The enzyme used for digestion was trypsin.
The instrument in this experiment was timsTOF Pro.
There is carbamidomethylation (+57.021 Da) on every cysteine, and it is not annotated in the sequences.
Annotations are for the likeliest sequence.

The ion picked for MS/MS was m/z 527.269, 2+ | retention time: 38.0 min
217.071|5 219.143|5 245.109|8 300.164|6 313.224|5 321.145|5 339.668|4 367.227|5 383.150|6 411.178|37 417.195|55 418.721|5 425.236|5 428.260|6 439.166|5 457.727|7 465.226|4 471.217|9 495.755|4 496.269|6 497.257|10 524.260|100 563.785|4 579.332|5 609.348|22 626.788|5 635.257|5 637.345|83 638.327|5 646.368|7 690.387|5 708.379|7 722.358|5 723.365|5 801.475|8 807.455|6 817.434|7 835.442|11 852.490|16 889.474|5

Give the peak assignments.
- 411.178: b3
- 417.195: y4
- 524.260: b4
- 609.348: a5
- 637.345: b5
- 817.434: b7-H2O
- 835.442: b7

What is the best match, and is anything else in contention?
1. SHWLIPTAE 0.95

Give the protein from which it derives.
Serine--tRNA ligase (serS, B8GX53), residues 280 to 288.

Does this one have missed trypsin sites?
Zero.

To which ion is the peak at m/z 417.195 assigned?
The ion y4 gives the peak at m/z 417.195; it corresponds to the last 4 residues (PTAE), charge 1+.